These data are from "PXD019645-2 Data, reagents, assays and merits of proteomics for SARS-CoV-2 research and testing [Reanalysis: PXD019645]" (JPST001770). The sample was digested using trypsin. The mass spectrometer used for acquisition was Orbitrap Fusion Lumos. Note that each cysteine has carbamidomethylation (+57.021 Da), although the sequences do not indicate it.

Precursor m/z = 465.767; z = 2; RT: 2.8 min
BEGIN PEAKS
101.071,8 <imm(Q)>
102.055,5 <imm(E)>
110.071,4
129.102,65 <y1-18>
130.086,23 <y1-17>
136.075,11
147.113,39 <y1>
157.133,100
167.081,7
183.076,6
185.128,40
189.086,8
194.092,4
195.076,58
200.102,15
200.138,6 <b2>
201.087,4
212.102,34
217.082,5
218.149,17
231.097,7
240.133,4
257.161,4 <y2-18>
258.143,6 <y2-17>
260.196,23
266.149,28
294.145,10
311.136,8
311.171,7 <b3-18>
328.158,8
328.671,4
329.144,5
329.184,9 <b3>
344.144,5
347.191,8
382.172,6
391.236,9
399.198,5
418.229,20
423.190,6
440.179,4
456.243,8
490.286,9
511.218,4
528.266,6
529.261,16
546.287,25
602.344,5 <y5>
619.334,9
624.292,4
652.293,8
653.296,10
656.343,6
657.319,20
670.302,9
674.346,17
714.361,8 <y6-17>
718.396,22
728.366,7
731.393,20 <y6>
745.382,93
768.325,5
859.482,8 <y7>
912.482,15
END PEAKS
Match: AKEDVLQK [90%]
Chemical formula: C40H71N11O14; Matched intensity: 22%; Measured neutral mass: 929.519 Da; Order not fixed by the main ion series: D4-Q7